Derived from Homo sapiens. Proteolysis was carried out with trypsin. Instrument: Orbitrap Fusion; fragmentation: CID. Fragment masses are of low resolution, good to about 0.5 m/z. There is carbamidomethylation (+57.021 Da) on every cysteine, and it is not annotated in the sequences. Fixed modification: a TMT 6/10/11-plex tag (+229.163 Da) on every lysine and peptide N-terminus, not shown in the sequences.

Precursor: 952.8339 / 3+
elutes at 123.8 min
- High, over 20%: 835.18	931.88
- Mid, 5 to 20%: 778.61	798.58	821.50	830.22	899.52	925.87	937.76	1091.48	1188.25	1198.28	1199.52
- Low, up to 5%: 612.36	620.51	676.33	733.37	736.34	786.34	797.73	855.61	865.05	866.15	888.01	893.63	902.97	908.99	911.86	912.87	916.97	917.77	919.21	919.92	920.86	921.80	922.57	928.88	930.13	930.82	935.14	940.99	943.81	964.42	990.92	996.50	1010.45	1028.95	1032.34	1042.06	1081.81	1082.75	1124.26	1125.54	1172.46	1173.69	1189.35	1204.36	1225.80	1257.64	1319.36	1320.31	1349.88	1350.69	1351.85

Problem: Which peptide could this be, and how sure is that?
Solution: LYTEEAFDKLPQSTVPEM(+15.99)QR (prob. 0.99)

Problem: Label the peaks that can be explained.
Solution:
ion	m/z
y12^2	830.22
b10^2	835.18
y17^2	1125.54
y10	1188.25
y10 M+1	1189.35
b8	1198.28
y19^2	1257.64

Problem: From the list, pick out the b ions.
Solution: b8 and b10.

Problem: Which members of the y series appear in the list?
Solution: y10, y12, y17 and y19.

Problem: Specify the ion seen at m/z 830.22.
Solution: m/z 830.22 is assigned as y12^2, that is, the last 12 residues (KLPQSTVPEMQR), charge 2+.